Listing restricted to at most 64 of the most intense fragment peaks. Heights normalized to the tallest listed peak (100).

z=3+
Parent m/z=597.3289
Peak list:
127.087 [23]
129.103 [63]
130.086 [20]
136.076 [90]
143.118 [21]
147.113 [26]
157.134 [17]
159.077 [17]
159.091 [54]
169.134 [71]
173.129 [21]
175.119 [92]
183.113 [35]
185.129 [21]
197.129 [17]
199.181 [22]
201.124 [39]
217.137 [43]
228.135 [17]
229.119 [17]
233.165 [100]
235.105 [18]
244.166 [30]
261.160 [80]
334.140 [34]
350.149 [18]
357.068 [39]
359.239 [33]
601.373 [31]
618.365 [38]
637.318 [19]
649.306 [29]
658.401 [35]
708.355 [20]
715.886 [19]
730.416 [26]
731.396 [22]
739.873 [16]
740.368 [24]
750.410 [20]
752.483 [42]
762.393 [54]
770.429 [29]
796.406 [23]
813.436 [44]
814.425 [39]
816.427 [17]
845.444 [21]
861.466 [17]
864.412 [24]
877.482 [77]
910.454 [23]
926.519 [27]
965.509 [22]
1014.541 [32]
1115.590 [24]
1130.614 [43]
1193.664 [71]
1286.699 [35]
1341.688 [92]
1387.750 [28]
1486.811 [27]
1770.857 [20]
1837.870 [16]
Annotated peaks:
175.119: y1
813.436: y7
926.519: y8
1130.614: y10
715.886: y14^2
261.160: b2
796.406: y7-NH3
233.165: a2
Plausible peptides:
1) FLVTGAAGFIGSHVSK[Carbamyl]R [uncertain, 40%]

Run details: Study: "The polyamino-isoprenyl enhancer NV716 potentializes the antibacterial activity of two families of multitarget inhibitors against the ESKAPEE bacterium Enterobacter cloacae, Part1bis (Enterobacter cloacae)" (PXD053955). organism=Enterobacter cloacae. Sample conditions: strain: ATCC 23355; material: cell lysate; extract: streptavidin enrichment of click-labelled proteins. Proteins were proteolysed with trypsin. Acquisition was done on Q Exactive Plus. Charge deconvolution was applied to those fragments whose charge was readable.